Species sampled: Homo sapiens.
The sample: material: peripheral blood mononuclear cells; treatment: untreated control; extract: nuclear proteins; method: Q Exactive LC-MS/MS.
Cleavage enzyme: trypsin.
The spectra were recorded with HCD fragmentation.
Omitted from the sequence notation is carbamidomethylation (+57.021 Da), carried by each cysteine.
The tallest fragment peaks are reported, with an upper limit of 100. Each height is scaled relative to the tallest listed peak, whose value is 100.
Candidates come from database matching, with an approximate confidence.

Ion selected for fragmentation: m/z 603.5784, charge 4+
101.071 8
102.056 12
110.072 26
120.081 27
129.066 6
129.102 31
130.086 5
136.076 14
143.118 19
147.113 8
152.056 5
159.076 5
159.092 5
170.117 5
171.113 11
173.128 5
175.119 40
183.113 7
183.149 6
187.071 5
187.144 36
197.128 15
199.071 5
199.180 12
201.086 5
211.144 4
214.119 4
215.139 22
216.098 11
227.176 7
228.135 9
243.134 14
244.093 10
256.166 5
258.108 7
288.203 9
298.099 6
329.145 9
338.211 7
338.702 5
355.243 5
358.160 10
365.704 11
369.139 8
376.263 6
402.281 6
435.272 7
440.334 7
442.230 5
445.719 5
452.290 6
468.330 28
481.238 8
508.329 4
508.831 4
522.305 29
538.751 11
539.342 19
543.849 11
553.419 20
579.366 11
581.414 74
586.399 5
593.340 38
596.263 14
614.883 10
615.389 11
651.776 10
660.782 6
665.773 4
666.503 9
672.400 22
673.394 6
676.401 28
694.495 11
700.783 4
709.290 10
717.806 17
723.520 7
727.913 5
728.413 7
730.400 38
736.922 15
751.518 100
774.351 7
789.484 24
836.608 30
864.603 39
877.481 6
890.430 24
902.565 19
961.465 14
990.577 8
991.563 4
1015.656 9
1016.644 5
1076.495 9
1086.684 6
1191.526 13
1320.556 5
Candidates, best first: {"RVVLLLGLLNEDDACHASFLR": "99%"}
Modified residues: only the fixed ones; Error: +2.2 ppm; Bonds covered: 18 of 20; Taxon: Homo sapiens; Order taken from the database: R1-V3
Fragment assignments: [(751.518, "b7"), (581.414, "b5"), (175.119, "y1"), (864.603, "b8"), (730.400, "y6"), (593.340, "y5"), (836.608, "a8"), (522.305, "y4"), (468.330, "b4"), (120.081, "b2-NH3^2+"), (110.072, "immonium H"), (890.430, "y7"), (553.419, "a5"), (143.118, "LG-CO internal"), (717.806, "y12^2+"), (961.465, "y8"), (596.263, "y10^2+"), (1191.526, "y10"), (199.180, "LL-CO internal"), (102.056, "immonium E"), (216.098, "NE-CO internal"), (365.704, "y6^2+"), (694.495, "b6"), (171.113, "LG internal"), (538.751, "y9^2+"), (244.093, "NE internal"), (709.290, "y12-NH3^2+"), (651.776, "y11-H2O^2+"), (1076.495, "y9"), (288.203, "y2"), (228.135, "LN internal"), (666.503, "a6"), (481.238, "y8^2+"), (435.272, "y3"), (774.351, "y13^2+"), (440.334, "a4"), (227.176, "LL internal"), (723.520, "a7"), (660.782, "y11^2+"), (298.099, "CH internal"), (376.263, "b7^2+"), (445.719, "y7^2+"), (159.076, "AS internal"), (1320.556, "y11"), (187.071, "DA internal"), (355.243, "b3")]